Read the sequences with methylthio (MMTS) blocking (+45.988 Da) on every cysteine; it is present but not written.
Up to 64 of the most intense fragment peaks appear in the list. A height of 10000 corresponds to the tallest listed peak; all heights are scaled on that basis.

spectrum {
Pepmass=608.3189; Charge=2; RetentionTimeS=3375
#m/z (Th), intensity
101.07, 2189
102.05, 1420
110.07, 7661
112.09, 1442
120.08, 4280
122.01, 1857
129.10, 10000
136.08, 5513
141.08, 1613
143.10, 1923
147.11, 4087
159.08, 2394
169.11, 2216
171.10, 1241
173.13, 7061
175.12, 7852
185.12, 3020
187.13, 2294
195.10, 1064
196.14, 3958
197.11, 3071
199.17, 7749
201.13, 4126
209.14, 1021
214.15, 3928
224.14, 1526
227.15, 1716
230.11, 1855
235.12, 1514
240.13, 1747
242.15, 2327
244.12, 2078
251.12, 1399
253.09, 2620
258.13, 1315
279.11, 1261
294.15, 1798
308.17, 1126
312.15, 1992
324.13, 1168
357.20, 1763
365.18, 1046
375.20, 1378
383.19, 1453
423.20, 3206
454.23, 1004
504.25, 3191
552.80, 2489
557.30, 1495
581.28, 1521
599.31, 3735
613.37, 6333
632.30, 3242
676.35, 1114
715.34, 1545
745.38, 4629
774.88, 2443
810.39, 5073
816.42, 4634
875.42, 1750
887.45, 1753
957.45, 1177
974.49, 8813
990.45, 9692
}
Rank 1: QLSAALQEAER 99%
Mods: none; Calculated mass: 1214.6255 Da; Precursor error: -1.9 ppm; Backbone bonds with an ion: 8 of 10; Taxon: Gallus gallus; Order not shown by the fragments: Q1-L2, A9-E10
Assignments:
- a1, 101.07
- immonium E, 102.05
- immonium R-NH3, 112.09
- y1, 175.12
- a2, 214.15
- b2-H2O, 224.14
- int(SAA), 230.11
- b2, 242.15
- b3-NH3, 312.15
- y3, 375.20
- b4-NH3, 383.19
- b5-NH3, 454.23
- y4, 504.25
- prec-H2O^2, 599.31
- y5, 632.30
- y6, 745.38
- y7, 816.42
- y8, 887.45
- y9-NH3, 957.45
- y9, 974.49

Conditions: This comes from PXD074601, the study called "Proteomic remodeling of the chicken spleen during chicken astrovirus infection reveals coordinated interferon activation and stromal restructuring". The sample analysed here came from Gallus gallus. Sample details: strain: specific-pathogen-free White Leghorn; material: spleen; time: 4 days post-infection. Digest: trypsin. Measured on Q Exactive.